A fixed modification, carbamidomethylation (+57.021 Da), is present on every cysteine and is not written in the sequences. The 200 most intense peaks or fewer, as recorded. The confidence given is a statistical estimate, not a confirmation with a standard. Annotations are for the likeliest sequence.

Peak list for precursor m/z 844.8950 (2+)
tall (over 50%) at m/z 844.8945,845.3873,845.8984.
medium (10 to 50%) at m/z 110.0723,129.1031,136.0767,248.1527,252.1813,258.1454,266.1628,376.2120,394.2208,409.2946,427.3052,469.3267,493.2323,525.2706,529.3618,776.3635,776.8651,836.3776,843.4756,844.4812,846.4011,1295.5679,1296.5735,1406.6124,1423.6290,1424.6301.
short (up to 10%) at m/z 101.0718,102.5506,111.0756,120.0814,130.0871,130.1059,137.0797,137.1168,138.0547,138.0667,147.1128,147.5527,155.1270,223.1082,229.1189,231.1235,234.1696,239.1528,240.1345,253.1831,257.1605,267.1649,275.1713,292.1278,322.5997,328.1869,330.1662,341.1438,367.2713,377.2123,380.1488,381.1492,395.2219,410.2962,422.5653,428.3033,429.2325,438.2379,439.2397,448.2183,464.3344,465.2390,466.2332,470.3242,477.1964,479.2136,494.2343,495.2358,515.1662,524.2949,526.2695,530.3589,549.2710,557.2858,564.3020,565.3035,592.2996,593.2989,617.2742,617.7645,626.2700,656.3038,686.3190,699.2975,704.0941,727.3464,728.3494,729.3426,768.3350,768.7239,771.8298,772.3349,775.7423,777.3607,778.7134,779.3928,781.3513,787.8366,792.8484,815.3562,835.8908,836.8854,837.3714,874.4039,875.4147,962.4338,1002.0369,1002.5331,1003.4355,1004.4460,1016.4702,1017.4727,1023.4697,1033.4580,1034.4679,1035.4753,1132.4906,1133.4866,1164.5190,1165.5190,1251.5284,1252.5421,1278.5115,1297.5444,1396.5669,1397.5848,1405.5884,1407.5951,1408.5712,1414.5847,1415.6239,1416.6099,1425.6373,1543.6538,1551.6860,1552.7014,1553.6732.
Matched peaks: 147.11 -> y1 +K; 275.17 -> y2 +Q; 438.24 -> y3 +Y; 525.27 -> y4 +S; 656.30 -> y5 +M; 727.35 -> y6 +A; 874.40 -> y7 +F; 1003.44 -> y8 +E; 1132.49 -> y9 +E; 1295.57 -> y10 +Y; 1423.63 -> y11 +Q; 1551.69 -> y12 +K; 776.36 -> y12++; 266.16 -> b2 +HK; 394.22 -> b3 +Q; 557.29 -> b4 +Y; 686.32 -> b5 +E; 815.36 -> b6 +E; 962.43 -> b7 +F; 1033.46 -> b8 +A; 1164.52 -> b9 +M; 1251.53 -> b10 +S; 626.27 -> b10++; 1414.58 -> b11 +Y; 771.83 -> b12++ +Q; 129.10 -> y1-H2O; 130.09 -> y1-NH3; 257.16 -> y2-H2O; 258.15 -> y2-NH3; 493.23 -> y8-H2O++; 1278.51 -> y10-NH3; 1405.59 -> y11-H2O; 1406.61 -> y11-NH3; 248.15 -> b2-H2O; 376.21 -> b3-H2O; 617.27 -> b10-H2O++; 617.76 -> b10-NH3++; 1397.58 -> b11-NH3; 699.30 -> b11-NH3++; 835.89 -> parent-H2O++; 836.38 -> parent-NH3++; 292.13 -> internal QY; 477.20 -> internal EEFA; 101.07 -> Imm-Q; 110.07 -> Imm-H; 120.08 -> Imm-F; 136.08 -> Imm-Y; 111.08 -> Imm-H iso1; 130.11 -> y1-H2O iso1; 137.08 -> Imm-Y iso1; 267.16 -> b2 iso1; 377.21 -> b3-H2O iso1; 395.22 -> b3 iso1; 439.24 -> y3 iso1; 526.27 -> y4 iso1; 728.35 -> y6 iso1; 772.33 -> b12++ iso1; 776.87 -> y12++ iso1; 777.36 -> y12++ iso2; 836.89 -> parent-NH3++ iso1; 875.41 -> y7 iso1; 1004.45 -> y8 iso1; 1034.47 -> b8 iso1; 1035.48 -> b8 iso2; 1133.49 -> y9 iso1; 1165.52 -> b9 iso1; 1252.54 -> b10 iso1; 1296.57 -> y10 iso1; 1424.63 -> y11 iso1; 1425.64 -> y11 iso2; 1552.70 -> y12 iso1
ID: HKQYEEFAMSYQK 0.99
Formula: C76H109N19O23S; Calculated monoisotopic mass: 1687.7664 Da; Mass error: +5.3 ppm; Share of listed intensity explained: 48%; Taxon: Homo sapiens; Precursor neutral mass: 1687.775 Da; Order not shown by the fragments: none

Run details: Organism of origin: Homo sapiens. Experimental condition: extract: whole proteome; method: triplex SILAC (light/medium/heavy), basic reversed-phase fractionation, Q Exactive; silac mix: light DMSO, medium lenalidomide 1 uM, heavy lenalidomide 10 uM; fraction: 23. The protease used was trypsin. Method used for fragmentation: HCD.